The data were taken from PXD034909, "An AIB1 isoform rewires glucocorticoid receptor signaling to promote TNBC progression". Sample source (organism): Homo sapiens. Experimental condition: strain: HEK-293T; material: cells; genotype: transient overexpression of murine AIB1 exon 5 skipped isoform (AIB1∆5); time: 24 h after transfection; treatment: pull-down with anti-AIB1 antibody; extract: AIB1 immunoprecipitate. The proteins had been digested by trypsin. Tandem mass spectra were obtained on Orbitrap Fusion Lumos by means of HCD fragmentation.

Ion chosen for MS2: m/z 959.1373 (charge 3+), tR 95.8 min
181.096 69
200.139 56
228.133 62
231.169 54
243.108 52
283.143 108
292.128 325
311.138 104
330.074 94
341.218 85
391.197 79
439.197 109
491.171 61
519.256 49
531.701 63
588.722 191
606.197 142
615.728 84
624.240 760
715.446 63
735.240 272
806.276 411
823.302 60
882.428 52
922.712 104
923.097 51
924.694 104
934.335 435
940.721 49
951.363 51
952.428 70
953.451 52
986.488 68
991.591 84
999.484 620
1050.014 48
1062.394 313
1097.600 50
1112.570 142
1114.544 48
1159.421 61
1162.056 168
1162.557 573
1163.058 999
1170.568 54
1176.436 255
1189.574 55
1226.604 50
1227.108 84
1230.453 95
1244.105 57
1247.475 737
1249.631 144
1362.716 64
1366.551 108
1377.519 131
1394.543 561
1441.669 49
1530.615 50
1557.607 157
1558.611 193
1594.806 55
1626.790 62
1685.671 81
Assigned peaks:
b3: 391.197
b14^2+: 882.428
p-NH3^3+: 953.451
y8: 999.484
y9: 1112.570
y18^2+: 1114.544
y10: 1249.631
y11: 1362.716
b13: 1626.790
Leading candidate: FN[Deamidated]KEQQNAFYEILHLPNLNEEQR
Certainty: 0.45
Close rivals: FNKEQQN[Deamidated]AFYEILHLPNLNEEQR, 0.25; FNKEQ[Deamidated]QNAFYEILHLPNLNEEQR, 0.10; FNKEQQ[Deamidated]NAFYEILHLPNLNEEQR, 0.05
Source protein: Immunoglobulin G-binding protein A (spa, P38507)